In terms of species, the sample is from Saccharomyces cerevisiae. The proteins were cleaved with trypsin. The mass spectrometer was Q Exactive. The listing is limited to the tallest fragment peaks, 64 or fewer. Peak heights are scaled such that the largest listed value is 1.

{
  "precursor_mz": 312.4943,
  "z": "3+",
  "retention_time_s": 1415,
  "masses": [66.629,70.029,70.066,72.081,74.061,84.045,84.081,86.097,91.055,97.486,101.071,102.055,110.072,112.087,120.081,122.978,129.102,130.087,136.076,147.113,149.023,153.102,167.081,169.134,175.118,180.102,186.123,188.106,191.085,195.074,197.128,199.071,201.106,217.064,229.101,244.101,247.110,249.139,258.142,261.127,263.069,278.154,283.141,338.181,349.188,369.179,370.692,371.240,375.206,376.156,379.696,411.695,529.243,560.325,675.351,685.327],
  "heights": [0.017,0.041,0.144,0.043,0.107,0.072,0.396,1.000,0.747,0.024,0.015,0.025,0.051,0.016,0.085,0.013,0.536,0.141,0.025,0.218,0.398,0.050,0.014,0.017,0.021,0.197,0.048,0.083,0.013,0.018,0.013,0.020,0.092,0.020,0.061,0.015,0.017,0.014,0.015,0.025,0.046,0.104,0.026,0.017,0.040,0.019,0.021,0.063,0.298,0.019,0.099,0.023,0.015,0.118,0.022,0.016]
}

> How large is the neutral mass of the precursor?
Taking the proton mass 1.00728 off the m/z and then multiplying by 3 gives 934.461 Da.

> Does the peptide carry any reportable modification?
Yes. What should be reported: oxidation on M2 and deamidation on N3.

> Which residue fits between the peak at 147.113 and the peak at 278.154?
Between the peaks lies a gap of 131.041, matching methionine (M), for which the residue mass is 131.040.

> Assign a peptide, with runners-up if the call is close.
LM[+15.9949]N[+0.9840]GKPMK (99%)

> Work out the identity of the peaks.
y1 147.113, y1²⁺ 74.061, y2 278.154, y3 375.206, y3²⁺ 188.106, y5 560.325, y6 675.351, y6²⁺ 338.181, y7²⁺ 411.695, b2 261.127, b3 376.156, y1-H2O 129.102, y1-NH3 130.087, y7-CH4SO²⁺ 379.696, b2-CH4SO 197.128, b4-CH4SO 369.179, immonium P 70.066, immonium K-NH3 84.081, immonium L/I 86.097

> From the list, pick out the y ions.
y1, y2, y3, y5, y6 and y7.

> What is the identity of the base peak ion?
At m/z 86.097 the ion is immonium L/I, which denotes the immonium ion of leucine or isoleucine.

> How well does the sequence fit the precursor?
The theoretical value, m/z 312.4945, yields a relative error of -0.6 ppm.